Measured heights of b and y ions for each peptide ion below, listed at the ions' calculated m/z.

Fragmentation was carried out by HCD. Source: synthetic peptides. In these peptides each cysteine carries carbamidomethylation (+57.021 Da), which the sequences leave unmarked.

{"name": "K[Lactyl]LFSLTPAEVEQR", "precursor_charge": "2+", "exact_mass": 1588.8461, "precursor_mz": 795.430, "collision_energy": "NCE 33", "peakList": {"175.119": [12, "y1"], "303.178": [17, "y2"], "314.207": [38, "b2"], "432.220": [5, "y3"], "461.276": [28, "b3"], "530.290": [7, "b9 2+"], "531.289": [11, "y4"], "548.308": [5, "b4"], "660.331": [3, "y5"], "661.392": [2, "b5"], "731.368": [6, "y6"], "762.440": [1, "b6"], "828.421": [100, "y7"], "929.469": [59, "y8"], "1042.553": [26, "y9"], "1129.585": [53, "y10"], "1276.653": [85, "y11"], "1389.737": [10, "y12"]}}

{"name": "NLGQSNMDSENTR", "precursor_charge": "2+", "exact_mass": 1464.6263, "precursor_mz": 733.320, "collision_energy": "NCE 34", "peakList": {"175.119": [86, "y1"], "228.134": [69, "b2"], "276.167": [66, "y2"], "285.156": [34, "b3"], "390.210": [15, "y3"], "606.284": [82, "y5"], "721.311": [56, "y6"], "852.352": [33, "y7"], "966.395": [40, "y8"], "1053.427": [100, "y9"], "1181.485": [17, "y10"], "1238.507": [83, "y11"]}}

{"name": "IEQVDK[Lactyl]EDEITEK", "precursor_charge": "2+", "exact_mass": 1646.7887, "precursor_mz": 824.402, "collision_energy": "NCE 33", "peakList": {"147.113": [18, "y1"], "243.134": [45, "b2"], "276.155": [14, "y2"], "371.193": [65, "b3"], "377.203": [52, "y3"], "470.261": [7, "b4"], "490.287": [22, "y4"], "532.261": [5, "y8 2+"], "585.288": [4, "b5"], "589.775": [4, "y9 2+"], "619.330": [20, "y5"], "734.357": [31, "y6"], "863.399": [42, "y7"], "1029.474": [3, "b8"], "1063.515": [38, "y8"], "1178.542": [100, "y9"], "1277.611": [59, "y10"], "1405.669": [16, "y11"], "1534.712": [5, "y12"]}}

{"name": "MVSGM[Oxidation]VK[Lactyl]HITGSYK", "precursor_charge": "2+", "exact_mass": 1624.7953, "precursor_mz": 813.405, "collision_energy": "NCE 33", "peakList": {"147.113": [51, "y1"], "231.116": [70, "b2"], "310.176": [59, "y2"], "454.230": [53, "y4"], "522.205": [27, "b5"], "555.277": [100, "y5"], "668.361": [66, "y6"], "698.350": [74, "y12 2+"], "805.420": [99, "y7"], "1005.536": [67, "y8"], "1071.533": [19, "b9"], "1104.605": [41, "y9"], "1308.662": [25, "y11"], "1395.694": [26, "y12"]}}

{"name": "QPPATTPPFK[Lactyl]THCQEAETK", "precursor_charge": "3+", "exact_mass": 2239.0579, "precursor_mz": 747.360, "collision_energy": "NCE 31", "peakList": {"147.113": [63, "y1"], "226.119": [50, "b2"], "248.160": [100, "y2"], "323.171": [16, "b3"], "353.174": [29, "y6 2+"], "448.240": [49, "y4"], "501.719": [2, "y8 2+"], "577.283": [46, "y5"], "705.341": [39, "y6"], "923.936": [5, "y15 2+"], "937.478": [2, "b9"], "996.960": [14, "b17 2+"], "1007.981": [9, "y17 2+"]}}

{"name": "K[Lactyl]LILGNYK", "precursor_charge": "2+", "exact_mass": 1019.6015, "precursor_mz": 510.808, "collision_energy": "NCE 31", "peakList": {"147.113": [16, "y1"], "310.176": [14, "y2"], "314.207": [50, "b2"], "354.208": [1, "y6 2+"], "356.224": [1, "b6 2+"], "424.219": [8, "y3"], "427.292": [29, "b3"], "481.241": [39, "y4"], "540.376": [2, "b4"], "594.325": [55, "y5"], "707.409": [100, "y6"], "711.440": [1, "b6"], "820.493": [27, "y7"], "874.503": [1, "b7"]}}

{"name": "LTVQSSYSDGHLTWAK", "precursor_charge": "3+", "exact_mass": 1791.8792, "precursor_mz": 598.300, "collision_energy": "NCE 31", "peakList": {"147.113": [67, "y1"], "215.139": [100, "b2"], "218.150": [49, "y2"], "314.207": [5, "b3"], "378.214": [3, "y6 2+"], "404.229": [49, "y3"], "406.724": [16, "y7 2+"], "442.266": [4, "b4"], "464.238": [10, "y8 2+"], "505.277": [42, "y4"], "507.754": [17, "y9 2+"], "588.270": [3, "b11 2+"], "589.285": [51, "y10 2+"], "616.330": [1, "b6"], "618.361": [28, "y5"], "632.801": [39, "y11 2+"], "676.318": [100, "y12 2+"], "695.336": [3, "b13 2+"], "740.347": [24, "y13 2+"], "788.376": [3, "b14 2+"], "789.881": [24, "y14 2+"], "812.441": [25, "y7"], "823.894": [1, "b15 2+"], "840.405": [6, "y15 2+"], "927.468": [21, "y8"], "981.452": [1, "b9"], "1014.500": [48, "y9"], "1175.533": [2, "b11"], "1177.564": [27, "y10"], "1264.596": [21, "y11"], "1351.628": [62, "y12"], "1479.686": [6, "y13"]}}

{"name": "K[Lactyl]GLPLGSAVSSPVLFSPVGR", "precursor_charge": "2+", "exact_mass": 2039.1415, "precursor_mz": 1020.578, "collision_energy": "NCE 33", "peakList": {"175.119": [6, "y1"], "232.140": [6, "y2"], "258.145": [59, "b2"], "331.209": [1, "y3"], "371.229": [93, "b3"], "428.262": [28, "y4"], "468.282": [12, "b4"], "515.294": [37, "y5"], "581.366": [10, "b5"], "638.387": [5, "b6"], "662.362": [20, "y6"], "725.419": [4, "b7"], "775.446": [18, "y7"], "796.456": [3, "b8"], "835.467": [18, "y17 2+"], "874.515": [4, "y8"], "892.009": [2, "y18 2+"], "895.525": [3, "b9"], "971.567": [67, "y9"], "1058.599": [35, "y10"], "1069.589": [2, "b11"], "1145.631": [100, "y11"], "1244.700": [49, "y12"], "1265.710": [2, "b13"], "1315.737": [34, "y13"], "1402.769": [27, "y14"], "1459.790": [75, "y15"], "1572.874": [13, "y16"], "1669.927": [53, "y17"]}}

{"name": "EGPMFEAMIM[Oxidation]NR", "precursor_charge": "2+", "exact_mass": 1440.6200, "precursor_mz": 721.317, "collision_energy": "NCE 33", "peakList": {"175.119": [40, "y1"], "187.071": [11, "b2"], "284.124": [36, "b3"], "289.162": [16, "y2"], "415.165": [8, "b4"], "436.197": [23, "y3"], "549.281": [16, "y4"], "562.233": [4, "b5"], "628.285": [10, "y10 2+"], "680.322": [42, "y5"], "751.359": [70, "y6"], "880.402": [100, "y7"], "1027.470": [75, "y8"], "1158.510": [20, "y9"], "1255.563": [3, "y10"]}}